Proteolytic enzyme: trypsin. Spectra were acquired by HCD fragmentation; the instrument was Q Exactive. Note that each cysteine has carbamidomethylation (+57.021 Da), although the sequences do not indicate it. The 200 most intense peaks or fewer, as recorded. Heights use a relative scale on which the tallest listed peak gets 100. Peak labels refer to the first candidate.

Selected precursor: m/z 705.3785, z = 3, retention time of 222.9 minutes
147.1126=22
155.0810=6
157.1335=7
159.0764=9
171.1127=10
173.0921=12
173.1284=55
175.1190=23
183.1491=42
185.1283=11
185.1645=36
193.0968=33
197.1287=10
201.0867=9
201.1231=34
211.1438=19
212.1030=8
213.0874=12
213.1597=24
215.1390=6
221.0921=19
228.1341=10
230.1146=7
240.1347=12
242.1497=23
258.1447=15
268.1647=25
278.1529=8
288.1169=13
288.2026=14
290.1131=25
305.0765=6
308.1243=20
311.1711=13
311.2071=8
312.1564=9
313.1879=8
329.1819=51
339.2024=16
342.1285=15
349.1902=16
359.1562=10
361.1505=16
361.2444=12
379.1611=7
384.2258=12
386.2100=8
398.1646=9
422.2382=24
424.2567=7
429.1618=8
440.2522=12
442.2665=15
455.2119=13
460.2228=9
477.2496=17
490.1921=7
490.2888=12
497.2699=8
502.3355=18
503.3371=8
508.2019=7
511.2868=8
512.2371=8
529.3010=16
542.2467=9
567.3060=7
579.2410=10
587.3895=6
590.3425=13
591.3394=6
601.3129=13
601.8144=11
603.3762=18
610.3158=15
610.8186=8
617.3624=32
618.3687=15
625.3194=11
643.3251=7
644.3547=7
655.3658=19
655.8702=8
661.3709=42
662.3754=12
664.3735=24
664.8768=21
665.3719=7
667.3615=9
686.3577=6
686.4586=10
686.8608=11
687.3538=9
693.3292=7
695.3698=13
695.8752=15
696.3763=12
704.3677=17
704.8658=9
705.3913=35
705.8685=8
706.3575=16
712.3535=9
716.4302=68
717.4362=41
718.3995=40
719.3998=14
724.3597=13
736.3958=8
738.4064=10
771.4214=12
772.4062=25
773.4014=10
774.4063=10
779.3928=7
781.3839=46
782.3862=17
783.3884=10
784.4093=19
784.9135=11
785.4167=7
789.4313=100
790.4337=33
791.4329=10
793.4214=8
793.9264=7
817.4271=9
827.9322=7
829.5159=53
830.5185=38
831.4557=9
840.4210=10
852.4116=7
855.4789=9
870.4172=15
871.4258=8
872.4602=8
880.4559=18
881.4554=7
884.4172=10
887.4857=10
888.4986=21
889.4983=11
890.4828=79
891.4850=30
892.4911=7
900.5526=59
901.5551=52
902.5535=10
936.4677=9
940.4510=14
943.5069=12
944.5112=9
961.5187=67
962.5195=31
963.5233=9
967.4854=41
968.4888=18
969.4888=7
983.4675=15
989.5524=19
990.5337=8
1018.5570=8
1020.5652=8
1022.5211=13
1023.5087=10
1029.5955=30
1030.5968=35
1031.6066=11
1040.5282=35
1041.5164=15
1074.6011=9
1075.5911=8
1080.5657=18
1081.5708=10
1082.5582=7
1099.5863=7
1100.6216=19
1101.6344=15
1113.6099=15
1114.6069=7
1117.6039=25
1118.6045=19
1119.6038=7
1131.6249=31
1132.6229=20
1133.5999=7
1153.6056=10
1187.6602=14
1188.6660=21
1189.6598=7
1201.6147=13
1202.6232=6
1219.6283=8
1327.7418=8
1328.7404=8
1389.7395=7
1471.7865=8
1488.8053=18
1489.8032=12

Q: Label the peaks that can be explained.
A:
147.11,y1
361.24,y3
490.29,y4
603.38,y5
718.40,y6
789.43,y7
890.48,y8
961.52,y9
1074.60,y10
1131.62,y11
793.42,y15^2+
201.12,b2
329.18,b3
442.27,b4
529.30,b5
870.42,b8
1040.53,b10
1153.61,b11
771.42,y7-H2O
772.41,y7-NH3
386.21,y7-H2O^2+
872.46,y8-H2O
943.51,y9-H2O
1113.61,y11-H2O
784.41,y15-H2O^2+
827.93,y16-H2O^2+
311.17,b3-H2O
312.16,b3-NH3
424.26,b4-H2O
511.29,b5-H2O
724.36,b7-NH3
852.41,b8-H2O
1022.52,b10-H2O
1023.51,b10-NH3
173.13,a2
242.15,internal-GLA
288.12,internal-TAD
342.13,internal-PDE
359.16,internal-ATAD
429.16,internal-SPDE
455.21,internal-PDEL
512.24,internal-PDELG
625.32,internal-PDELGL
719.40,y6 isotope
784.91,y15-H2O^2+ isotope
785.42,y15-H2O^2+ 2nd isotope
790.43,y7 isotope
791.43,y7 2nd isotope
793.93,y15^2+ isotope
871.43,b8 isotope
891.49,y8 isotope
892.49,y8 2nd isotope
944.51,y9-H2O isotope
962.52,y9 isotope
963.52,y9 2nd isotope
1114.61,y11-H2O isotope
1132.62,y11 isotope

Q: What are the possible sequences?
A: SLQLSPDELGLATADLETLK (99%)
Another precursor seems to contribute: GYSAEAIVDTILR, 2+, precursor 704.38. Ions: y1 175.12, b2 221.09, y2 288.20, b3 308.12, b4 379.16, y4 502.34, b5 508.20, b6 579.24, y5 617.36, y6 716.43, y7 829.52, y8 900.55, y9 1029.60, y11 1187.66